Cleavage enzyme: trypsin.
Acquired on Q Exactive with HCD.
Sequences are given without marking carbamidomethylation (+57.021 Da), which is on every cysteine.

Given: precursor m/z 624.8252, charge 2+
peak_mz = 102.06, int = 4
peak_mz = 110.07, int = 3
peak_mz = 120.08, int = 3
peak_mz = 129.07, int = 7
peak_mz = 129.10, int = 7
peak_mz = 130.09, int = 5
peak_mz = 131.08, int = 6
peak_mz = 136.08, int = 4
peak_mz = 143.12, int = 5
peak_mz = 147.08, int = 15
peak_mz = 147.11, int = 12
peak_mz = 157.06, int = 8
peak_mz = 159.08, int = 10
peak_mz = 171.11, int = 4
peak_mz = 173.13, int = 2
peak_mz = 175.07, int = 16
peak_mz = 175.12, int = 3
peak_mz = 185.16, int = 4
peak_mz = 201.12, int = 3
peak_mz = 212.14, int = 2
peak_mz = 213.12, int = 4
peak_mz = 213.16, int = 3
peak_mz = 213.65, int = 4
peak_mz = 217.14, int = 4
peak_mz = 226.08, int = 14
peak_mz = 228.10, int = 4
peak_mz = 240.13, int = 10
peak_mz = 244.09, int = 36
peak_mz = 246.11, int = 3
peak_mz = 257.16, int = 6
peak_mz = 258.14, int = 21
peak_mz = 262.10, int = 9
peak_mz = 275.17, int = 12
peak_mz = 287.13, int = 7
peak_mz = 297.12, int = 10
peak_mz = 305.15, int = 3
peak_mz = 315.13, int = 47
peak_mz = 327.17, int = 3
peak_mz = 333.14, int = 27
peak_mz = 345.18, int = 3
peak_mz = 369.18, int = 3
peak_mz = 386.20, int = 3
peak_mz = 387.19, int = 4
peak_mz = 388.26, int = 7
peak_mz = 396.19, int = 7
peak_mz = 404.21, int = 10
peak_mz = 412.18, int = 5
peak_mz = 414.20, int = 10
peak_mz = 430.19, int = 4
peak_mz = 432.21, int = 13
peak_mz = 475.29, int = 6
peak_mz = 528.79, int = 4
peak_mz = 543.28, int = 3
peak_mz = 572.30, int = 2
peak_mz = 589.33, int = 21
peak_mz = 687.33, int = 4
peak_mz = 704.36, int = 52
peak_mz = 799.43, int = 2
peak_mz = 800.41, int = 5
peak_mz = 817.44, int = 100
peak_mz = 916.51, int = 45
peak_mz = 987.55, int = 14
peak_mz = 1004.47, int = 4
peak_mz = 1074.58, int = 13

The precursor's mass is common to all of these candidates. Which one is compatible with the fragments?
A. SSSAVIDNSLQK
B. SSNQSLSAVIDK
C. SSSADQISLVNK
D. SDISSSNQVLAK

Answer: A
Matched b and y ion counts: 14 for A, 3 for B, 7 for C and 1 for D.

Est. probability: 99%
Ion assignments:
147.11  y1 +K
275.17  y2 +Q
388.26  y3 +L
475.29  y4 +S
589.33  y5 +N
704.36  y6 +D
817.44  y7 +I
916.51  y8 +V
987.55  y9 +A
1074.58  y10 +S
175.07  b2 +SS
262.10  b3 +S
333.14  b4 +A
432.21  b5 +V
129.10  y1-H2O
130.09  y1-NH3
257.16  y2-H2O
258.14  y2-NH3
572.30  y5-NH3
687.33  y6-NH3
799.43  y7-H2O
800.41  y7-NH3
528.79  y10-H2O++
157.06  b2-H2O
244.09  b3-H2O
315.13  b4-H2O
414.20  b5-H2O
147.08  a2
305.15  a4
404.21  a5
131.08  int SA-CO
143.12  int AV-CO
159.08  int SA
171.11  int AV
173.13  int SL-CO
185.16  int VI-CO
201.12  int SL
213.16  int VI
228.10  int SSA-H2O
246.11  int SSA
345.18  int SSAV
430.19  int IDNS